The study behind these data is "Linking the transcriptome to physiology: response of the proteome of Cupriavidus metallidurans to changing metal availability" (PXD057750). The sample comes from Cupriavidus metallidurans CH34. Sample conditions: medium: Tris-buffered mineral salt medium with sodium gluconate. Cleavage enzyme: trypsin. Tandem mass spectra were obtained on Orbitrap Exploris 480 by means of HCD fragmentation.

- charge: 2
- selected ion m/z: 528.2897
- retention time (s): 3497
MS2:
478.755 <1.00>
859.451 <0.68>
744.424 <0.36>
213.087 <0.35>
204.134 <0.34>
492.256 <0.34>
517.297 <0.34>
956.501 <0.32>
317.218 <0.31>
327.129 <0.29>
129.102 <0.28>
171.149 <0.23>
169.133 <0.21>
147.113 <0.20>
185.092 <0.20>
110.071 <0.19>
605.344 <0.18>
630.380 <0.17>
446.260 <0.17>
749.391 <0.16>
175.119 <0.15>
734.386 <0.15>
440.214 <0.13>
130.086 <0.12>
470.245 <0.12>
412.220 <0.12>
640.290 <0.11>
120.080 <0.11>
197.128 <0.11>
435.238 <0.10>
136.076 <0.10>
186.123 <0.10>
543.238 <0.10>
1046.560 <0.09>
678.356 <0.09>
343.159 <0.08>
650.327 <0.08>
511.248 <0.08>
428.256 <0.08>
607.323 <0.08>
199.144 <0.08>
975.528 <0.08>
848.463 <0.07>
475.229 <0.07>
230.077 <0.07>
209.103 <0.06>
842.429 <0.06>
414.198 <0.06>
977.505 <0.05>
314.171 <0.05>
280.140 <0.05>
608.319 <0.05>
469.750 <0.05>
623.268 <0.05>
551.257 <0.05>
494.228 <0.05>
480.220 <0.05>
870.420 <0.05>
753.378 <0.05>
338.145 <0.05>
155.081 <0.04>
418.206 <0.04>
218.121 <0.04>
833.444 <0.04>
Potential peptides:
#1 VPDNLAELGK | 99%
Mods: none | Formula: C46H78N12O16 | Calculated monoisotopic mass: 1054.5659 Da | Precursor mass error: -1.0 ppm | Explained intensity: 65% | Bond coverage: 9 of 9 | Order not shown by the fragments: none
Matched peaks:
129.102  y1-18
130.086  y1-17
147.113  y1
169.133  a2
185.092  int PD-28
186.123  y2-18
197.128  b2
204.134  y2
213.087  int PD
230.077  int DN
314.171  int LAE
317.218  y3
327.129  int PDN
343.159  int DNL
414.198  int DNLA
440.214  int PDNL
446.260  y4
469.750  y9-18^2
470.245  y9-17^2
478.755  y9^2
511.248  int PDNLA
517.297  y5
630.380  y6
640.290  int PDNLAE
744.424  y7
842.429  y8-17
859.451  y8
956.501  y9
Likely also present: VVEAHAAAVELGPYR, 3+, precursor 527.95. Ions: y1 175.119, b2 199.144, y4 492.256, y5 605.344, b6 607.323, b7 678.356, y6 734.386, b8 749.391, b9 848.463, y9 975.528, b10 977.505, y10 1046.560